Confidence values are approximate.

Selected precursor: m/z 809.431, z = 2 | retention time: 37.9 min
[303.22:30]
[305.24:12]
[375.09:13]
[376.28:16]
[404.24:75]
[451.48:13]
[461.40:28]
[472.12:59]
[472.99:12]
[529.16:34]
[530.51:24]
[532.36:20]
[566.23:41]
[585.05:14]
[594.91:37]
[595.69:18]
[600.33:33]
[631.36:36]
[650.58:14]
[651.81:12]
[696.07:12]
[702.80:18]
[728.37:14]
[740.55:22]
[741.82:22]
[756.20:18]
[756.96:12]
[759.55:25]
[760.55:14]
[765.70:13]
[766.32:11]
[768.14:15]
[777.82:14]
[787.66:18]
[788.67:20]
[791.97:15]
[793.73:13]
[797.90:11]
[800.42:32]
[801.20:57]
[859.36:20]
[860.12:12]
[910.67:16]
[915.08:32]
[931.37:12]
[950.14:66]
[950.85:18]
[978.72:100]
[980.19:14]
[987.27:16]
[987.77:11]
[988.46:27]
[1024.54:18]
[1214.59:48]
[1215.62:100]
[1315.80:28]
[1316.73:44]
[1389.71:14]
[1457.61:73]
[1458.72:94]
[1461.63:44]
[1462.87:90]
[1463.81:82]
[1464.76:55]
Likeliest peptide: (tmtpro)-VGAVQYTYEQR (confidence 0.99)
Molecular formula: C66[13C]7H113N17[15N]2O22 | Protein: Vitrin (Vit, Q8VHI5) | Protein positions: 506-516
Explained peaks:
303.22 → y2 +QR
859.36 → y6
987.27 → y7 +Q
1214.59 → y10 +GAV
404.24 → b1 +(tmtpro)-V
461.40 → b2 +G
532.36 → b3 +A
631.36 → b4 +V
759.55 → b5 +Q
1315.80 → b9
376.28 → a1
800.42 → prec-H2O(2+)
760.55 → b5 iso1

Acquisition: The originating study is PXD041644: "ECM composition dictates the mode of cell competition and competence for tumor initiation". organism=Mus musculus. Dermis lysed in SDS/TEAB, S-Trap digestion with trypsin, TMTpro labelling of 12 samples, PNGaseF, high-pH RP-HPLC into 24 fractions, nanoLC on a 110 cm µPAC column, Orbitrap Fusion Lumos. Sample details: material: dermis. The sample was digested using trypsin. The measurements used Orbitrap Fusion Lumos as the mass spectrometer and CID for fragmentation. Fragment m/z values are accurate only to about 0.5.